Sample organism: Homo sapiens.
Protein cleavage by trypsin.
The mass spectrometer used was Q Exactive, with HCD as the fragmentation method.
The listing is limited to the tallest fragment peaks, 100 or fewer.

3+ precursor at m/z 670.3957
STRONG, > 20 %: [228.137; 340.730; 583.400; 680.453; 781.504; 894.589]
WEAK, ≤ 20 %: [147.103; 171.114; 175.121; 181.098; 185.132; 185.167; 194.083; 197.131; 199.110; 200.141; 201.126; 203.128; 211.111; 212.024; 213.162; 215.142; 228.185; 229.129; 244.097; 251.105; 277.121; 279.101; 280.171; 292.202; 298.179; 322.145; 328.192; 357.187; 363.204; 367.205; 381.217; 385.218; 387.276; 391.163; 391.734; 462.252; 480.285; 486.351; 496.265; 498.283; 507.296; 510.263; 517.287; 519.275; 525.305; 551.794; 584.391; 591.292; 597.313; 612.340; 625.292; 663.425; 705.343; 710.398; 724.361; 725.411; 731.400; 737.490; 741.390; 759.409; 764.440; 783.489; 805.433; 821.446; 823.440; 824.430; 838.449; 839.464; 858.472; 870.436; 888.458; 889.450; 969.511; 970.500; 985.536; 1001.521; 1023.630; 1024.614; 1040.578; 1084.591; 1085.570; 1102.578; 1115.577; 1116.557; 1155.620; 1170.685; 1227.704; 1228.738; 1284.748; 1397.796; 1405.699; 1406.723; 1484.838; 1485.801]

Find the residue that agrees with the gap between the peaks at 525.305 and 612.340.
The gap is 87.035, which matches serine (S), residue mass 87.032.

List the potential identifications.
#1 VQPTVSLGGFEITPPVVLR (confidence 99%)

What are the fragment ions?
- 171.114: int. LG
- 175.121: y1
- 181.098: int. PT-H2O
- 185.167: int. VL-CO
- 197.131: int. PV
- 199.110: int. PT
- 200.141: a2
- 201.126: int. TV
- 211.111: b2-NH3
- 213.162: int. VL
- 215.142: int. IT
- 228.137: b2
- 277.121: int. FE
- 280.171: int. PTV-H2O
- 292.202: y5^2+
- 298.179: int. PTV
- 340.730: y6^2+
- 387.276: y3
- 391.163: int. GGFE
- 486.351: y4
- 507.296: b5-H2O
- 525.305: b5
- 583.400: y5
- 612.340: b6
- 663.425: y6-NH3
- 680.453: y6
- 725.411: b7
- 764.440: b8-H2O
- 781.504: y7
- 821.446: b9-H2O
- 839.464: b9
- 894.589: y8
- 969.511: b10-NH3
- 1023.630: y9
- 1115.577: b11
- 1170.685: y10
- 1227.704: y11
- 1284.748: y12
- 1397.796: y13
- 1484.838: y14